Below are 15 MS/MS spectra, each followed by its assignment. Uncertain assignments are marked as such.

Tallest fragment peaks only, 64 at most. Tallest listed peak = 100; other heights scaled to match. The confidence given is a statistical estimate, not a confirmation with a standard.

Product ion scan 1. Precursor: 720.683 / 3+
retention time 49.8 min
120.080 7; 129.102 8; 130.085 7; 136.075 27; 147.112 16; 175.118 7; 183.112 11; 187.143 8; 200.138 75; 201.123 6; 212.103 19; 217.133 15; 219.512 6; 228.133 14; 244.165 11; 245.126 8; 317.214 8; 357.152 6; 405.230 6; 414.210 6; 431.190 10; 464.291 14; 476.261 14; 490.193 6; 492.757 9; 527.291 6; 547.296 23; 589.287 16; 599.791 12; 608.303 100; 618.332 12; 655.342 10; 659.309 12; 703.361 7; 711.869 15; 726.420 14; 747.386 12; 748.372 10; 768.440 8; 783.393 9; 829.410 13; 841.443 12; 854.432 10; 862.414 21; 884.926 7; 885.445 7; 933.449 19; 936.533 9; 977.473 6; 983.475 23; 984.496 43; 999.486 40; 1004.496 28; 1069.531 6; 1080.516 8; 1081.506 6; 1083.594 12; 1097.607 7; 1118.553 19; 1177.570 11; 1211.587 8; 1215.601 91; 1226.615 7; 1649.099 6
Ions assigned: 120.080 imm F, 129.102 a2, 175.118 y1, 212.103 internal GPG, 405.230 y3, 431.190 internal PFAD, 476.261 y4, 547.296 y5, 589.287 y11²⁺, 618.332 y6, 655.342 b8, 747.386 y7, 783.393 b10, 854.432 b11, 862.414 y8, 933.449 y9, 983.475 b12, 1080.516 b13, 1177.570 y11
Peptide: VGPGGVSTGAAEPFADEAAAFT[-18.0106]R
Chance of being right: 0.85
Modified residues: dehydration on T22 | Bonds covered: 13 of 22

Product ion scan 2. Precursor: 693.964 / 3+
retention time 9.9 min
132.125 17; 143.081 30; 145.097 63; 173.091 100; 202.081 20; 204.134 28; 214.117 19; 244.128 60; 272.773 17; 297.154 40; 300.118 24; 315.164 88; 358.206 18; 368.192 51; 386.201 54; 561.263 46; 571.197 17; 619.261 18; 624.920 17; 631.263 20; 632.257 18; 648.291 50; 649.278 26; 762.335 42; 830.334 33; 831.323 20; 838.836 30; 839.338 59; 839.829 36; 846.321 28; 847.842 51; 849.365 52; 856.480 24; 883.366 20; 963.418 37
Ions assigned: 143.081 internal AA, 145.097 a2, 173.091 b2, 202.081 internal SN, 204.134 y2, 214.117 internal AAA, 244.128 b3, 297.154 b4-H2O, 300.118 internal PSD, 315.164 b4, 358.206 a5, 368.192 b5-H2O, 386.201 b5, 561.263 y6, 631.263 y7-NH3, 648.291 y7, 762.335 y8, 838.836 y18-H2O²⁺, 839.338 y18-NH3²⁺, 847.842 y18²⁺, 849.365 y9, 883.366 y19²⁺, 963.418 y10
Peptide: TAAAAPSDSNSGSNSNSGN[+0.9840]GQGK
Chance of being right: 0.80

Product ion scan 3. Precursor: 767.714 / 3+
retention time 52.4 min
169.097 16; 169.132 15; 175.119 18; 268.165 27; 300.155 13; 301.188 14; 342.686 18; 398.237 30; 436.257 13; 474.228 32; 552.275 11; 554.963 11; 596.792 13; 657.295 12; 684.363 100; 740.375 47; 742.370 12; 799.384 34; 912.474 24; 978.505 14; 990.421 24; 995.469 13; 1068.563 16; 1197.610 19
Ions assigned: 175.119 y1, 300.155 internal GEI, 342.686 y6²⁺, 474.228 y4, 657.295 b7, 684.363 y6, 799.384 y7, 912.474 y8, 990.421 b10, 1068.563 y10, 1197.610 y11
Peptide: QTGGQGQFGEIEGVIDPLPSDR isolated at M+1
Chance of being right: 0.90
Modified residues: none | Bonds covered: 9 of 21

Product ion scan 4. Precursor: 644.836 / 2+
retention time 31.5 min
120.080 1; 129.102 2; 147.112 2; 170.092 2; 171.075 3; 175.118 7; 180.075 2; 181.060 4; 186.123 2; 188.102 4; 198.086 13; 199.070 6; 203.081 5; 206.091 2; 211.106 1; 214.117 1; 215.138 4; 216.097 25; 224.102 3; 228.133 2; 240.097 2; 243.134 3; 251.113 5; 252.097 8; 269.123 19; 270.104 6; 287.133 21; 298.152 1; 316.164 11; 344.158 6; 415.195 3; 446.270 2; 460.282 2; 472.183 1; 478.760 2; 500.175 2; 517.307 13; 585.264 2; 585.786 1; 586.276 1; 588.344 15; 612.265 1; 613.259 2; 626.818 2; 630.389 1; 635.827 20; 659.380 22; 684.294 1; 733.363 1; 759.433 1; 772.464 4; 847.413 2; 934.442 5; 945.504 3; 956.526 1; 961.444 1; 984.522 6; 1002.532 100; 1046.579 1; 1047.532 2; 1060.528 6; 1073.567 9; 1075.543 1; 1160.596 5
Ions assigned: 175.118 y1, 211.106 b2-NH3, 228.133 b2, 446.270 y4, 585.786 y11-H2O²⁺, 586.276 y11-NH3²⁺, 630.389 y6, 759.433 y7, 945.504 y9, 1060.528 y10
Peptide: VQDGEEAISALR isolated at M+1
Chance of being right: 0.75

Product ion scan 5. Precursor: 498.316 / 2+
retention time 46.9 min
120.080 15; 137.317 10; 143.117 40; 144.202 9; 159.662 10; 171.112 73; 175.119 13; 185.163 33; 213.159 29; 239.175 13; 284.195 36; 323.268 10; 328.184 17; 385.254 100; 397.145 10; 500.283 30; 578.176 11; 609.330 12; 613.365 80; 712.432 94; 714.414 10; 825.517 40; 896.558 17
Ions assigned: 143.117 a2, 171.112 b2, 175.119 y1, 185.163 internal IV-CO, 213.159 internal IV, 284.195 b3, 328.184 internal VID, 385.254 y3, 500.283 y4, 613.365 y5, 712.432 y6, 825.517 y7, 896.558 y8
Peptide: VAIVIDPLR
Chance of being right: 0.99
Modified residues: none | Bonds covered: 7 of 8

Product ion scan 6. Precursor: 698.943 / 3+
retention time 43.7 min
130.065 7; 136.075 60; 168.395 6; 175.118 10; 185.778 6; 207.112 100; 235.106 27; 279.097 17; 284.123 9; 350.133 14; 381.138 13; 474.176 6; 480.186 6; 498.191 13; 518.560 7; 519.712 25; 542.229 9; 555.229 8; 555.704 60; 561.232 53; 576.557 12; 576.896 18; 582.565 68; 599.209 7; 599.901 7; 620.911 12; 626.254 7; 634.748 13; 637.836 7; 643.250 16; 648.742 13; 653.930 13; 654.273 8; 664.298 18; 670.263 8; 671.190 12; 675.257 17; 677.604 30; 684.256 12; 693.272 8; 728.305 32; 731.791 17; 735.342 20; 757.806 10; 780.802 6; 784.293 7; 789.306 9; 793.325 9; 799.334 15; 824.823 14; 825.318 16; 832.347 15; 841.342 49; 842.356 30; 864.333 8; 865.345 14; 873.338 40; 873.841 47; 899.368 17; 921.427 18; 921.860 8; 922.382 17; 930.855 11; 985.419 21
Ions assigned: 136.075 imm Y, 175.118 y1, 207.112 a2, 235.106 b2, 284.123 internal DPA, 350.133 b3, 542.229 y4, 582.565 y15³⁺, 620.911 y16³⁺, 664.298 y6-CH4SO, 671.190 b6, 677.604 prec-CH4SO³⁺, 693.272 prec-NH3³⁺, 728.305 y6, 735.342 y7-CH4SO, 780.802 y13-NH3²⁺, 784.293 b7, 789.306 y13²⁺, 799.334 y7, 824.823 y14²⁺, 825.318 y14²⁺ M+1, 841.342 y15-CH4SO²⁺, 864.333 y15-H2O²⁺, 873.338 y15²⁺, 873.841 y15²⁺ M+1, 921.860 y16-H2O²⁺, 930.855 y16²⁺, 985.419 y8
Peptide: AYDPADLPNDWAGEGM[+15.9949]YR with a calcium ion in place of two protons (+37.947 Da); the site is not settled
Chance of being right: 0.90

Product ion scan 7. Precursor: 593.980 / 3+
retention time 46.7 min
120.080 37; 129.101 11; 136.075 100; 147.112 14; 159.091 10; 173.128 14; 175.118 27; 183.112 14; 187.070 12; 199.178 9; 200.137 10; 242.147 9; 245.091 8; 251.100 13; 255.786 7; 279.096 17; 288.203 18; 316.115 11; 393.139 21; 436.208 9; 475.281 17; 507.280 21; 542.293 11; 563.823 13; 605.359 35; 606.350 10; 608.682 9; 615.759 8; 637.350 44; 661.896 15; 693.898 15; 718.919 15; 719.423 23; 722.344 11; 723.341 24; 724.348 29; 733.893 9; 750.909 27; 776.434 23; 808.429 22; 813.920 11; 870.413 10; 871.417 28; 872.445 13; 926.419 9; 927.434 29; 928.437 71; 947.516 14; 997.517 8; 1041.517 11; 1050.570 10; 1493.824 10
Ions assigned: 120.080 imm F, 136.075 imm Y, 175.118 y1, 251.100 a2, 279.096 b2, 288.203 y2, 393.139 b3, 475.281 y8-CH4SO²⁺, 507.280 y8²⁺, 563.823 y9²⁺, 605.359 y10-CH4SO²⁺, 637.350 y10²⁺, 661.896 y11-CH4SO²⁺, 693.898 y11²⁺, 776.434 y13-CH4SO²⁺, 808.429 y13²⁺
Peptide: YDNLFIPRPVM[+15.9949]ELR isolated at M+1
Chance of being right: 0.90
Modified residues: oxidation on M11 | Bonds covered: 8 of 13

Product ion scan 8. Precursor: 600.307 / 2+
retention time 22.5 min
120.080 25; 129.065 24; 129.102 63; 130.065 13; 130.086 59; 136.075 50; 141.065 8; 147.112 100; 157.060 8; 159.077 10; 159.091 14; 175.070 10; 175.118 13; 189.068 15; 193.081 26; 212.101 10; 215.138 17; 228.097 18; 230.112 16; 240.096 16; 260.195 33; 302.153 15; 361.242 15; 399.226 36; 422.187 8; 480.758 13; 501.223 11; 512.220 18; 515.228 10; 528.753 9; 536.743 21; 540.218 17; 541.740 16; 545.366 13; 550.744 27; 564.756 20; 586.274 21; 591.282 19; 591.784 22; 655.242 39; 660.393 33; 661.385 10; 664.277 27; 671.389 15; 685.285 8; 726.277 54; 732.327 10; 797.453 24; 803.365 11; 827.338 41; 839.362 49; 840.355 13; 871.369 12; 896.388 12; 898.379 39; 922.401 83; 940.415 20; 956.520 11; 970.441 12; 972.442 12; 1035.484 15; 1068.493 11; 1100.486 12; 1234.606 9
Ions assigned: 129.102 y1-H2O, 130.086 y1-NH3, 136.075 imm Y, 147.112 y1, 212.101 a2, 215.138 internal LT, 240.096 b2, 260.195 y2, 361.242 y3, 399.226 y7²⁺, 480.758 y8²⁺, 512.220 a4, 540.218 b4, 545.366 y5, 591.784 prec-NH3²⁺, 655.242 b5, 660.393 y6, 726.277 b6, 797.453 y7, 839.362 b7, 922.401 b8-H2O, 940.415 b8, 1035.484 b9-H2O
Peptide: [-18.0106]-EQYHDALTIK
Chance of being right: 0.75

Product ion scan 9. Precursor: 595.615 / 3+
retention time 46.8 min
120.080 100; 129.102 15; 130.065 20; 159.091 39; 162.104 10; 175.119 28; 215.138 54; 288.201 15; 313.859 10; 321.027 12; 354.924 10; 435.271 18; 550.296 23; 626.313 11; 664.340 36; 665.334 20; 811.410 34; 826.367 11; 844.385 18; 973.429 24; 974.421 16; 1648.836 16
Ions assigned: 120.080 imm F, 159.091 imm W, 175.119 y1, 288.201 y2, 435.271 y3, 550.296 y4, 664.340 y5, 811.410 y6, 826.367 b7-H2O, 844.385 b7, 973.429 b8
Peptide: KPEEWSSEFNDFIR isolated at M+1
Chance of being right: 0.99
Modified residues: none | Bonds covered: 7 of 13

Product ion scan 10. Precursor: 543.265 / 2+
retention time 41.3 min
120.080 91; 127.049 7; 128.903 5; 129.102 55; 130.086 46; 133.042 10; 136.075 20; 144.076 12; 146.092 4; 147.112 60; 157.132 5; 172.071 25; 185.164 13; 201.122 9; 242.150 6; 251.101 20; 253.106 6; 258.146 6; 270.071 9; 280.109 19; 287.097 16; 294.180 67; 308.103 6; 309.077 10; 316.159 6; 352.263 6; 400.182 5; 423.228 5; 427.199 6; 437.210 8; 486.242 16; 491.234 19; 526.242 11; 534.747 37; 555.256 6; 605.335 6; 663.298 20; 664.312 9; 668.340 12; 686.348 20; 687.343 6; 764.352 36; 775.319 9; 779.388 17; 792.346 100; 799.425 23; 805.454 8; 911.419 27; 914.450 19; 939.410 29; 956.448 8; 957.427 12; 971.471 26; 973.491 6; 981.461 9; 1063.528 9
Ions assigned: none
Peptide: unknown

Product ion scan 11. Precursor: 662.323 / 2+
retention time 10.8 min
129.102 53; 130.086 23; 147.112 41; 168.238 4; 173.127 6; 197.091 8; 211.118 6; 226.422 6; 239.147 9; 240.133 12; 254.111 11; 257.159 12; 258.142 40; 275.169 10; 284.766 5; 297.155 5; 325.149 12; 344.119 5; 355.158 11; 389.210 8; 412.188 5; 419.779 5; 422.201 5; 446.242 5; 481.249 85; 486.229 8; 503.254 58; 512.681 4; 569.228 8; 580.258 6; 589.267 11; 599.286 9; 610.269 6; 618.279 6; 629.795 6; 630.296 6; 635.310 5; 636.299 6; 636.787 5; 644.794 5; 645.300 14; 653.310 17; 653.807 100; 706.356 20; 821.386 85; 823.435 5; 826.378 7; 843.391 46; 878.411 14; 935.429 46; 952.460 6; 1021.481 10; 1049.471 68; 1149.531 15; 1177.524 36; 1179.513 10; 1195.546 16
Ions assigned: 129.102 y1-H2O, 130.086 y1-NH3, 147.112 y1, 197.091 b2, 254.111 b3, 257.159 y2-H2O, 258.142 y2-NH3, 275.169 y2, 297.155 a4, 325.149 b4, 344.119 internal DGGN, 389.210 y3, 422.201 y9²⁺, 481.249 b5, 486.229 y5-NH3, 503.254 y5, 580.258 b13-H2O²⁺, 589.267 b13²⁺, 618.279 y6, 653.310 prec-H2O²⁺, 653.807 prec-NH3²⁺, 706.356 b8, 821.386 b9, 843.391 y9, 878.411 b10, 935.429 b11, 1021.481 a12, 1049.471 b12, 1149.531 a13, 1177.524 b13
Peptide: VN[-17.0265]GARPGADGGNQK
Chance of being right: 0.70

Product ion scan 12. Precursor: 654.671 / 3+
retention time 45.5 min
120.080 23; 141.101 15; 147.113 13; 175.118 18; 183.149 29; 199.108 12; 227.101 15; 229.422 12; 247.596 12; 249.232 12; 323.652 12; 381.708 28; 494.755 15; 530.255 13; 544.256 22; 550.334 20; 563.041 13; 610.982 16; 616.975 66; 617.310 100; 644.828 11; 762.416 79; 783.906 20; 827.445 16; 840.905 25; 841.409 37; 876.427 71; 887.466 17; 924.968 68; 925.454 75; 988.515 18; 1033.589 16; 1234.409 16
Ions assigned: 175.118 y1, 183.149 a2, 199.108 internal PE-CO, 227.101 internal PE, 381.708 y6²⁺, 494.755 y8²⁺, 550.334 y4, 616.975 y16³⁺, 617.310 y16³⁺ M+1, 762.416 y6, 840.905 y14²⁺, 841.409 y14²⁺ M+1, 876.427 y15²⁺, 887.466 b8, 924.968 y16²⁺, 988.515 y8
Peptide: LPADQQLVSPEPDVYIR with a sodium ion in place of a proton (+21.982 Da) (unlocalised)
Chance of being right: 0.90

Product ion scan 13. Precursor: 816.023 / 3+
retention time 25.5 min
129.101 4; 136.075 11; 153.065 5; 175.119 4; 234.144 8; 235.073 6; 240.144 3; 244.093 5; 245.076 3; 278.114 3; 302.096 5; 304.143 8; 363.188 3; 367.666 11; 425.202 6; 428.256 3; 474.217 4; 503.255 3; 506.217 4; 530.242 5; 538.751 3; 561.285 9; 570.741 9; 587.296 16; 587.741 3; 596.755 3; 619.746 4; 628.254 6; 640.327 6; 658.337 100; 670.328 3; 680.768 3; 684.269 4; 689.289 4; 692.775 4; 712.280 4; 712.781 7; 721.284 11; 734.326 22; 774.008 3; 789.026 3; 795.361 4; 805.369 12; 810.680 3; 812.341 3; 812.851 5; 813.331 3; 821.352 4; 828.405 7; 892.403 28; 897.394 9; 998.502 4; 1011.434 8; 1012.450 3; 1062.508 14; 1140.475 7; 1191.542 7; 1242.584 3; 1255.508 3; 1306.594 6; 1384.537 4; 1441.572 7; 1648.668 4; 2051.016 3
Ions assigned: 129.101 y1-H2O, 136.075 imm Y, 234.144 y2, 235.073 internal SM[+15.9949], 244.093 internal NE, 245.076 internal ED, 278.114 internal YN, 302.096 internal DEG, 363.188 y3, 367.666 b6²⁺, 425.202 internal PPTE, 503.255 y9²⁺, 506.217 b8²⁺, 561.285 y5, 570.741 b9²⁺, 619.746 b10-NH3²⁺, 628.254 b10²⁺, 640.327 y6-H2O, 658.337 y6, 684.269 b11-NH3²⁺, 692.775 b11²⁺, 712.280 b12-H2O²⁺, 712.781 b12-NH3²⁺, 721.284 b12²⁺, 734.326 b6, 805.369 y7, 812.341 b14-H2O²⁺, 821.352 b14²⁺, 828.405 y8-CH4SO, 892.403 y8, 897.394 b7, 1011.434 b8, 1062.508 y10, 1140.475 b9, 1191.542 y11, 1242.584 y12-CH4SO, 1255.508 b10, 1306.594 y12, 1384.537 b11, 1441.572 b12
Peptide: MRPSVM[+31.9898]YNEDEGLSM[+15.9949]PPTESK
Chance of being right: 0.50
Other contenders: M[+31.9898]RPSVMYNEDEGLSM[+15.9949]PPTESK (0.35)
Same sequence; the site is what is uncertain.

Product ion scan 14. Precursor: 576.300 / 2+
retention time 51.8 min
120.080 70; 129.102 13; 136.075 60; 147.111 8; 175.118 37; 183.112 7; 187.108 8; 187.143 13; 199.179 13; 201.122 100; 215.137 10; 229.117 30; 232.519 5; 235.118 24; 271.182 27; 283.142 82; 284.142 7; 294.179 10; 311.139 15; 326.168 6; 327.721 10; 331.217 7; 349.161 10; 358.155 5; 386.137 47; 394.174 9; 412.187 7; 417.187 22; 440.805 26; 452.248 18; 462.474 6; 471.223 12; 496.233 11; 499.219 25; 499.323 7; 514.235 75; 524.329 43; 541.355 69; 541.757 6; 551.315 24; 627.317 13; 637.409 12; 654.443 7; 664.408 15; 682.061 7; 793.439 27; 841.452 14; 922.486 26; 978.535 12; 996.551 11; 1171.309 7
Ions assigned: 120.080 imm F, 129.102 y1-H2O, 147.111 y1, 201.122 a2, 229.117 b2, 294.179 y2, 358.155 b3, 452.248 y4, 551.315 y5, 664.408 y6, 793.439 y7, 922.486 y8
Peptide: DLEEIVGTFK isolated at M+1
Chance of being right: 0.90
Modified residues: none | Bonds covered: 7 of 9

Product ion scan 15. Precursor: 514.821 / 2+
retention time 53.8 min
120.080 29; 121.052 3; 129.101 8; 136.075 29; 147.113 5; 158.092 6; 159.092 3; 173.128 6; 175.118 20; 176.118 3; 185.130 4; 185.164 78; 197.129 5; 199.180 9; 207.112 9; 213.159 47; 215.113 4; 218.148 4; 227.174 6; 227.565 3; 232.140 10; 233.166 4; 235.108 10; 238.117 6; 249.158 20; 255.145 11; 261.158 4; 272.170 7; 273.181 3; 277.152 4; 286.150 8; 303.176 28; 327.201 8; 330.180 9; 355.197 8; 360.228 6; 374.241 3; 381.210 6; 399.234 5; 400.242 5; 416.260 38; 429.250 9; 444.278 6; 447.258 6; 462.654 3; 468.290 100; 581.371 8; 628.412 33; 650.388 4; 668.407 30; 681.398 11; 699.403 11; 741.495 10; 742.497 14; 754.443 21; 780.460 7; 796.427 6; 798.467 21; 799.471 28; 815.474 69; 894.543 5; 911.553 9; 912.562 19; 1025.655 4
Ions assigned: 120.080 imm F, 158.092 y1-NH3, 175.118 y1, 185.164 a2, 197.129 internal PV, 207.112 internal FS-CO, 213.159 b2, 235.108 internal FS, 255.145 y2-NH3, 272.170 y2, 360.228 b3, 399.234 y7-H2O²⁺, 429.250 b4-H2O, 447.258 b4, 468.290 y4, 581.371 y5, 650.388 y6-H2O, 668.407 y6, 815.474 y7
Peptide: LVFSIPVPR isolated at M+1
Chance of being right: 0.99
Modified residues: none | Bonds covered: 6 of 8

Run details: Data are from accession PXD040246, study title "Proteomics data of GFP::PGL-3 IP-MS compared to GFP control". The sample was taken from Caenorhabditis elegans. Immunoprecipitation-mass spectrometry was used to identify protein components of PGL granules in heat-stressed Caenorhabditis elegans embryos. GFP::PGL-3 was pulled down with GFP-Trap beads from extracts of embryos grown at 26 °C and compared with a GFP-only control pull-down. Conditions of this sample: material: embryos; treatment: heat stress (26 °C); extract: GFP-Trap immunoprecipitation. Digestion of the proteins employed trypsin. MS2 spectra: HCD, acquired on Orbitrap Exploris 480.